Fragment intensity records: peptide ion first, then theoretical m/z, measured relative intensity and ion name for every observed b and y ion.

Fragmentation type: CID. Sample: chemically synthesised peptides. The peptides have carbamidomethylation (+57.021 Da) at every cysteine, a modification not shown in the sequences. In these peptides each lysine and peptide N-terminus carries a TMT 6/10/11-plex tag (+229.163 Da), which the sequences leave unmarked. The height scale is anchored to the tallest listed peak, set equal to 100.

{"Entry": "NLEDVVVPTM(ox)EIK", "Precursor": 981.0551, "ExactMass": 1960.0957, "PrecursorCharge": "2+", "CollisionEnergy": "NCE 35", "moz": [344.213, 376.276, 457.297, 489.360, 586.340, 618.402, 701.367, 800.435, 866.485, 899.504, 963.538, 998.572, 1062.607, 1161.675, 1196.672, 1260.744, 1375.770, 1472.750, 1504.813, 1585.834], "i": [4, 8, 4, 8, 9, 2, 45, 25, 1, 100, 48, 77, 18, 10, 11, 15, 5, 2, 2, 2], "label": ["b1+", "y1+", "b2+", "y2+", "b3+", "y3+", "b4+", "b5+", "y5+", "b6+", "y6+", "b7+", "y7+", "y8+", "b9+", "y9+", "y10+", "b11+", "y11+", "b12+"]}

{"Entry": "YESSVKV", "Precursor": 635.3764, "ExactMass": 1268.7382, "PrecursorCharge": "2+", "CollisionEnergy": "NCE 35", "moz": [393.234, 475.344, 522.276, 574.413, 576.837, 609.308, 661.445, 696.340, 748.477, 795.409, 877.519], "i": [23, 37, 57, 14, 100, 17, 20, 16, 63, 18, 47], "label": ["b1+", "y2+", "b2+", "y3+", "b6++", "b3+", "y4+", "b4+", "y5+", "b5+", "y6+"]}

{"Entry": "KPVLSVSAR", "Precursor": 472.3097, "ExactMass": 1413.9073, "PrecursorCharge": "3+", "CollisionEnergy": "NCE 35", "moz": [175.119, 246.156, 294.218, 316.690, 333.188, 342.744, 392.278, 414.751, 432.257, 448.820, 492.336, 519.289, 541.871, 585.387, 587.428, 620.905, 632.373, 731.441, 828.494], "i": [14, 2, 100, 4, 4, 7, 31, 13, 8, 34, 35, 25, 33, 59, 24, 22, 32, 4, 70], "label": ["y1+", "y2+", "b1++", "y6++", "y3+", "b2++", "b3++", "y8++", "y4+", "b4++", "b5++", "y5+", "b6++", "b7++", "b1+", "b8++", "y6+", "y7+", "y8+"]}

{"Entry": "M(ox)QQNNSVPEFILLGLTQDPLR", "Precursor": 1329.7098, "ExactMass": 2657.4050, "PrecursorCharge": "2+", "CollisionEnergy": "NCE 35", "moz": [385.256, 729.389, 855.993, 899.495, 948.441, 1012.579, 1013.552, 1047.509, 1125.663, 1238.747, 1385.815, 1533.757, 1611.911, 1710.979, 1759.925, 1798.011], "i": [16, 5, 5, 26, 11, 16, 5, 32, 21, 11, 16, 5, 100, 11, 5, 11], "label": ["y3+", "y6+", "y15++", "y8+", "b6+", "y9+", "y18++", "b7+", "y10+", "y11+", "y12+", "b11+", "y14+", "y15+", "b13+", "y16+"]}

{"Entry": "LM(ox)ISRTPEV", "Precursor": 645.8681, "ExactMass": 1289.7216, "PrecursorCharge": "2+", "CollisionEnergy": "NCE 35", "moz": [343.254, 344.685, 401.227, 474.745, 587.329, 601.330], "i": [33, 17, 17, 33, 100, 17], "label": ["b1+", "y6++", "y7++", "y8++", "b8++", "y5+"]}

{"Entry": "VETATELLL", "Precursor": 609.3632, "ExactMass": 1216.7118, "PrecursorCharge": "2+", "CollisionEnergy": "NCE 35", "moz": [245.186, 487.313, 588.360, 860.456, 973.540], "i": [5, 100, 3, 10, 28], "label": ["y2+", "y4+", "y5+", "b6+", "b7+"]}